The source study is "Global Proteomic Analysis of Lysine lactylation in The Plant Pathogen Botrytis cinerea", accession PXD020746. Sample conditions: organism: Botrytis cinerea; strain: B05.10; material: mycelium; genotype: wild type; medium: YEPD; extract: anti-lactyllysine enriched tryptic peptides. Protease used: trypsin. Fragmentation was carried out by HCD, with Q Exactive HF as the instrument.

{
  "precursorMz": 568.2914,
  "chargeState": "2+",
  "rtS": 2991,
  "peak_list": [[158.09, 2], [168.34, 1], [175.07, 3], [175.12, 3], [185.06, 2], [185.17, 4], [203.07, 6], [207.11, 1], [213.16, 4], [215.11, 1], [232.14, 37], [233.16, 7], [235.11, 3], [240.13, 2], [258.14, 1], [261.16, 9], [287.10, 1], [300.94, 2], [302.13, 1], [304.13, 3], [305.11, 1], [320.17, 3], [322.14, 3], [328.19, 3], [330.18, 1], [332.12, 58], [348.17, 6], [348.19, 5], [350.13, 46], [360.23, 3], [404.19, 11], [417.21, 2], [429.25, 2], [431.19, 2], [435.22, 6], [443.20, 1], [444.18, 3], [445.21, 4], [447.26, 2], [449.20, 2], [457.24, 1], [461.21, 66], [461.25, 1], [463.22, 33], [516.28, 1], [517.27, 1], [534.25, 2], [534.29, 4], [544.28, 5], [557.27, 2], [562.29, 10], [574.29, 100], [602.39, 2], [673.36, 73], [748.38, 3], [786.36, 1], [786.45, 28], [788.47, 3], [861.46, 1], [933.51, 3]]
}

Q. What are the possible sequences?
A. DSFLVIGGDGR 0.99

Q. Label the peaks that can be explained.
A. 158.09 y1-NH3, 175.07 a2, 175.12 y1, 185.06 b2-H2O, 185.17 internal LV-CO, 203.07 b2, 207.11 internal SF-CO, 213.16 internal LV, 215.11 y2-NH3, 232.14 y2, 233.16 internal FL-CO, 235.11 internal SF, 261.16 internal FL, 287.10 internal GGDG, 322.14 a3, 330.18 internal SFL-H2O, 332.12 b3-H2O, 348.19 internal SFL, 350.13 b3, 360.23 internal FLV, 404.19 y4, 435.22 a4, 443.20 y5-H2O, 444.18 y5-NH3, 445.21 b4-H2O, 447.26 internal SFLV, 461.21 y5, 463.22 b4, 534.29 a5, 544.28 b5-H2O, 557.27 y6-NH3, 562.29 b5, 574.29 y6, 673.36 y7, 786.45 y8, 933.51 y9

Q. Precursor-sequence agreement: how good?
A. +1.2 ppm, based on a calculated m/z of 568.2907.

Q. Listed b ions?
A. b2, b3, b4 and b5.

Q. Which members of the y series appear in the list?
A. y1, y2, y4, y5, y6, y7, y8 and y9.

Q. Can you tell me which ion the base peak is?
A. The annotation at m/z 574.29 is y6, which stands for the last 6 residues (IGGDGR), charge 1+.